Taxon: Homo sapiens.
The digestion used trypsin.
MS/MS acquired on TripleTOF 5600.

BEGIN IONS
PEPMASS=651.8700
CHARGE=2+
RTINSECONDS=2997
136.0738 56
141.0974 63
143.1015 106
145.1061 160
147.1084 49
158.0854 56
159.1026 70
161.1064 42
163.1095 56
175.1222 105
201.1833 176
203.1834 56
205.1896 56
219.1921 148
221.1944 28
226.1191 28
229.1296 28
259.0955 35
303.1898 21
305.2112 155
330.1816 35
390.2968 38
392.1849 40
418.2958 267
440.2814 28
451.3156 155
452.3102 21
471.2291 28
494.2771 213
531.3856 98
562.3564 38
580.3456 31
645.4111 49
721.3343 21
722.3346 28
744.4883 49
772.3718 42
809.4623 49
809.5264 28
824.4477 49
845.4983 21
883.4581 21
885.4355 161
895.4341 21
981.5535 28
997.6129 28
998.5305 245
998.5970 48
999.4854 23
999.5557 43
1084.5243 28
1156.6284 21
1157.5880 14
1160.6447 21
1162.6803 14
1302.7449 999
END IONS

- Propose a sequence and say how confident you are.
  [iTRAQ8plex]-ILYDFTAR
Confidence: probable, 90%
Other candidates: none in contention

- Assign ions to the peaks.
  136.0738 is immonium Y, 175.1222 is y1, 229.1296 is y2-NH3, 330.1816 is y3-NH3, 390.2968 is a1, 392.1849 is internal LYD, 418.2958 is b1, 494.2771 is y4, 531.3856 is b2, 772.3718 is y6, 809.4623 is b4, 885.4355 is y7, 1302.7449 is parent